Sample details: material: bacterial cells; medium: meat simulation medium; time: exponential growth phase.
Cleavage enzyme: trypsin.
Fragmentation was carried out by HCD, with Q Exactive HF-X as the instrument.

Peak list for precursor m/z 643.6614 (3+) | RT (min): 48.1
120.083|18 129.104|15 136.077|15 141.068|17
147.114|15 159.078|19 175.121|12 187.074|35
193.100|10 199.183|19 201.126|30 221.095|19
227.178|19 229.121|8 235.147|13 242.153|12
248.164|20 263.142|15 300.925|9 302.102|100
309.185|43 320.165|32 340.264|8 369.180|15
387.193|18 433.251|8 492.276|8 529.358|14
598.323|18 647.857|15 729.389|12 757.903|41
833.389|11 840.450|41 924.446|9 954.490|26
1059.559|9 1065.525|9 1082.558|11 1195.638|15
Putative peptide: ADDIGYVLQNPNHMITK
Probability correct: 0.90
Lower-ranked matches: -
Modifications: none
Molecular formula: C84H133N23O27S
Mass error: +8.4 ppm
Cleavages seen: 11 of 16
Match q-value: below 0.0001
Measured neutral mass: 1927.962 Da
Peak identities:
147.114: y(1)+
248.164: y(2)+
840.450: y(7)+
954.490: y(8)+
1082.558: y(9)+
1195.638: y(10)+
598.323: y(10)++
647.857: y(11)++
729.389: y(12)++
757.903: y(13)++
187.074: b(2)+
302.102: b(3)+
129.104: y(1)-H2O+
1065.525: y(9)-NH3+
159.078: a(2)+
193.100: GY-CO internal
201.126: DI-CO internal
221.095: GY internal
229.121: DI internal
235.147: YV-CO internal
242.153: LQ internal
263.142: YV internal
320.165: GYV internal
433.251: IGYV internal
136.077: imm(Y)